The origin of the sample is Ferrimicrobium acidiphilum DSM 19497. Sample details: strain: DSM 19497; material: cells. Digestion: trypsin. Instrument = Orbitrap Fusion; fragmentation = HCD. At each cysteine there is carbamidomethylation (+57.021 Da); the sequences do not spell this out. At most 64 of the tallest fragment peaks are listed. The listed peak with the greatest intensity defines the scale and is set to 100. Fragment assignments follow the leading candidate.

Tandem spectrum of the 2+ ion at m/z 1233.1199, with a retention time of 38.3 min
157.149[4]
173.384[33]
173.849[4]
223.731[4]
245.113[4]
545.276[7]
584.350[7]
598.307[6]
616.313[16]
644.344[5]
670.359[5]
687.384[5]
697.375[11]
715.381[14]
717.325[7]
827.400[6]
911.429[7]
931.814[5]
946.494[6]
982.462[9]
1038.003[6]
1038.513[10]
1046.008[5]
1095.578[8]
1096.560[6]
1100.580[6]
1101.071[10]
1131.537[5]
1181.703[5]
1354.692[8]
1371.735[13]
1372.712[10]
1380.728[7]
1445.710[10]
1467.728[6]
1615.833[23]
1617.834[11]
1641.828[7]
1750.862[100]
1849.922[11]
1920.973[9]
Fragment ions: 545.276 -> b6+, 598.307 -> b7-H2O+, 616.313 -> b7+, 687.384 -> a8+, 697.375 -> b8-H2O+, 715.381 -> b8+, 827.400 -> y16++, 911.429 -> y8+, 982.462 -> y9+, 1096.560 -> y22++, 1380.728 -> y13+, 1467.728 -> y14+, 1750.862 -> y17+, 1849.922 -> y18+, 1920.973 -> y19+
Sequence: AMATGLAVPADSTAIIANYGSDSIR
Conf.: 90%
Other candidates: n/a
Modifications: none
Error: -0.6 ppm
Bond coverage: 9 of 24
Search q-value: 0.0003
Protein: Bifunctional protein PaaZ (paaZ2, A0A0D8FV67)
Location: 75-99
Species: Ferrimicrobium acidiphilum
Measured neutral mass: 2464.225 Da
Order not shown by the fragments: A1-A3, T4-L6, A10-D11, T13-I16, N18-R25